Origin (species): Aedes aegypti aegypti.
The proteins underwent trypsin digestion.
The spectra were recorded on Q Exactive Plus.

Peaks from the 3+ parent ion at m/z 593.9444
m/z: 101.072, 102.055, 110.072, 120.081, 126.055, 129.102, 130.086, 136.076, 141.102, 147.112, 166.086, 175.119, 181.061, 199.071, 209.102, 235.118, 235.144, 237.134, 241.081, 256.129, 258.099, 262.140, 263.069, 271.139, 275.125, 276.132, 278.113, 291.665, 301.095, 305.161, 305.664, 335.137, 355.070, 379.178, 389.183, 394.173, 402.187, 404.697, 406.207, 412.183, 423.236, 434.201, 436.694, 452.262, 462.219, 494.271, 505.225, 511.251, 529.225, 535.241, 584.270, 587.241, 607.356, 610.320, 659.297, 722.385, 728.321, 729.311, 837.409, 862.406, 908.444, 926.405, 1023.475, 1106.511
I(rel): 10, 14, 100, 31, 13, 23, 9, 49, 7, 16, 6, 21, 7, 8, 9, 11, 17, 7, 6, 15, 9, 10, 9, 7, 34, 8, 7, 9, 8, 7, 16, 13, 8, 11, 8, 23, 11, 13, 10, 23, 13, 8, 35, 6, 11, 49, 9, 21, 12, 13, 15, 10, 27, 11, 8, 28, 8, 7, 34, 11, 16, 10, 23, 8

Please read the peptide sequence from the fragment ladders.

Neutral precursor mass: 1778.811 Da, from m/z 593.9444 at charge 3+.

y series, reading in from the C-terminus, initial value water plus a proton (19.018):
y1 175.119: +156.101 = R
y3 423.236: +248.117 = possibly F + T
y4 494.271: +71.035 = A
y5 607.356: +113.085 = L/I
y6 722.385: +115.029 = D
y7 837.409: +115.024 = D
y8 908.444: +71.035 = A
y9 1023.475: +115.031 = D
Difference between MH+ and the last y ion: 756.34 = a gap that this step does not resolve

b ladder, starting at 1.007 for a proton, read from the N-terminus:
b2 275.125: +274.118 = possibly H + H
b3 412.183: +137.058 = H
b4 511.251: +99.068 = V
b5 610.320: +99.069 = V

Between the cleavages of b 610.320 and y 1023.475, by the precursor mass: 147.03 = M(+15.99)

Together the steps give {274.118}HVVM[+15.9949]DADDLA{248.117}R, with each open stretch written as its mass. L is written for L/I.

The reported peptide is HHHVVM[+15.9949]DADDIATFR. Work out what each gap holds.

HH accounts for the 274.118 gap (calc. 274.118).
TF accounts for the 248.117 gap (calc. 248.116).
The whole peptide comes to 1778.816 Da, against 1778.811 measured.

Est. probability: 0.99
Ions assigned: y1 +R = 175.119, y3 +TF = 423.236, y4 +A = 494.271, y5 +I = 607.356, y6 +D = 722.385, y7 +D = 837.409, y8 +A = 908.444, y9 +D = 1023.475, b2 +HH = 275.125, b3 +H = 412.183, b4 +V = 511.251, b4++ = 256.129, b5 +V = 610.320, b5++ = 305.664, b6++ +M[+15.9949] = 379.178, b7++ +D = 436.694, b10++ +ADD = 587.241, y2-NH3 = 305.161, y3-NH3 = 406.207, y10-CH4SO = 1106.511, b3-H2O = 394.173, HV internal = 237.134, M[+15.9949]D internal = 263.069, immonium H = 110.072, immonium F = 120.081